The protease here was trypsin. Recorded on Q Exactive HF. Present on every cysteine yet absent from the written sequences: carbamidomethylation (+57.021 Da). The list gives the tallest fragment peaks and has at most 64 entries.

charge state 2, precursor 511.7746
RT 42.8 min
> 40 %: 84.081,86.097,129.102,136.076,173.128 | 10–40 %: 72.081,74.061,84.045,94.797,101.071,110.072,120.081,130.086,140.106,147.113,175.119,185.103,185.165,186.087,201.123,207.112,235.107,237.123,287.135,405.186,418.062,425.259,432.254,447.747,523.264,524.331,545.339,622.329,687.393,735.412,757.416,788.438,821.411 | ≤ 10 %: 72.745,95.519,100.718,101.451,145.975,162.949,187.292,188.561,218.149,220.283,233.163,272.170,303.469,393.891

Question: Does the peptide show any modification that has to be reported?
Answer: No, there is none to report.

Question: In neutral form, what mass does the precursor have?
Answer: Neutral mass = 2 × (m/z − 1.00728) = 1021.535 Da.

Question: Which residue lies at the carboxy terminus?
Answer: Arginine (R).

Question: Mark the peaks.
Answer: 72.08 = V immonium; 74.06 = T immonium; 86.10 = L/I immonium; 110.07 = H immonium; 136.08 = Y immonium; 175.12 = y1; 207.11 = a2; 235.11 = b2; 425.26 = y3; 524.33 = y4; 687.39 = y5; 788.44 = y6

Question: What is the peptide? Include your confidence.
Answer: AYTYVLHR
Certainty: 99%
Another precursor seems to contribute: TGQLVQYGR [z=2] - 287.14 = b3; 523.26 = y4; 622.33 = y5; 735.41 = y6